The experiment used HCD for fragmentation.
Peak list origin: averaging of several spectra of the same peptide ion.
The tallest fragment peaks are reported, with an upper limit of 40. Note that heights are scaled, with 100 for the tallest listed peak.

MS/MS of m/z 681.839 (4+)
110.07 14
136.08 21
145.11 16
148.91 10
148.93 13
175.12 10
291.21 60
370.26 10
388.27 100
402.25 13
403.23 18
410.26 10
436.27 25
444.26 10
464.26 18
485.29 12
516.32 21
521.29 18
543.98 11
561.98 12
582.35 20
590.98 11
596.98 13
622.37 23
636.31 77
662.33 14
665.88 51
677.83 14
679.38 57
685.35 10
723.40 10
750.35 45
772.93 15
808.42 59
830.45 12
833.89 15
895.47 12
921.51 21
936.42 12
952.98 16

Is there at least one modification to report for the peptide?
Yes - an iTRAQ 4-plex tag on the N-terminus and an iTRAQ 4-plex tag on K13.

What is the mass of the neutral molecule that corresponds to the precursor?
Applying (m/z − 1.00728) × 4 yields 2723.327 Da.

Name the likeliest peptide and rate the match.
[iTRAQ4plex]-VGYGDNADEDVDK[iTRAQ4plex]HIEYLVER
Estimated probability: 99%
Competing matches: none in contention

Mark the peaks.
175.12 = y1 | 403.23 = y3 | 516.32 = y4 | 679.38 = y5 | 808.42 = y6 | 921.51 = y7 | 665.88 = y9(2+) | 444.26 = y9(3+) | 723.40 = y10(2+) | 772.93 = y11(2+) | 830.45 = y12(2+) | 596.98 = y13(3+) | 464.26 = b3 | 521.29 = b4 | 636.31 = b5 | 750.35 = b6 | 936.42 = b8 | 833.89 = b13(2+) | 436.27 = a3 | 410.26 = internal K[iTRAQ4plex]H | 110.07 = imm. H | 136.08 = imm. Y | 145.11 = tag ion

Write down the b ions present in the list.
b3, b4, b5, b6, b8 and b13.